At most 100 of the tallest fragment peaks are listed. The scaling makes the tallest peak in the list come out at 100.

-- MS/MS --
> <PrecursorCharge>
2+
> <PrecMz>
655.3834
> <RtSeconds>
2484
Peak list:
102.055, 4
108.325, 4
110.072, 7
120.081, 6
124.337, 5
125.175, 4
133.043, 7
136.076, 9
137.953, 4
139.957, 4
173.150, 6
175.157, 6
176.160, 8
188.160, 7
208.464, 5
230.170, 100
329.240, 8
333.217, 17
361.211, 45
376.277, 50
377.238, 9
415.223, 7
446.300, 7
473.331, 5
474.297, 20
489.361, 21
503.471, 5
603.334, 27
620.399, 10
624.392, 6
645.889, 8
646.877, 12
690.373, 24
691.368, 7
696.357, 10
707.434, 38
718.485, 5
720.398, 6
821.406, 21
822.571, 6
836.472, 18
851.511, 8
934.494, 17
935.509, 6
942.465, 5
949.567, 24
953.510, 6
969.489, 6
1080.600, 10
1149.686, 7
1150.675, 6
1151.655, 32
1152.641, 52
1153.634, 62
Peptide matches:
  (tmt)-MLESMIK(tmt) (very high, 99%)
Mods: a TMT 6/10/11-plex tag on the N-terminus and a TMT 6/10/11-plex tag on K7
Elemental formula: C52[13C]8H106N10[15N]2O15S2
Theoretical neutral mass: 1308.7551 Da
Bond coverage: 6 of 6
Source protein: Pyruvate kinase PKM (Pkm, P52480)
Protein's organism: Mus musculus
Observed mass: 1308.752 Da
Residues the ladder does not order: none
Matched peaks: 376.277 [y1], 489.361 [y2], 620.399 [y3], 707.434 [y4], 836.472 [y5], 949.567 [y6], 361.211 [b1], 474.297 [b2], 603.334 [b3], 690.373 [b4], 821.406 [b5], 934.494 [b6], 333.217 [a1], 446.300 [a2], 646.877 [parent-NH3 2+], 102.055 [Imm-E], 230.170 [whole tag]

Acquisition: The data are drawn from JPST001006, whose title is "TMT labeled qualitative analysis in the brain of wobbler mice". The biological source of the sample is Mus musculus. Protease for the digest: trypsin. Note that the instrument was Q Exactive.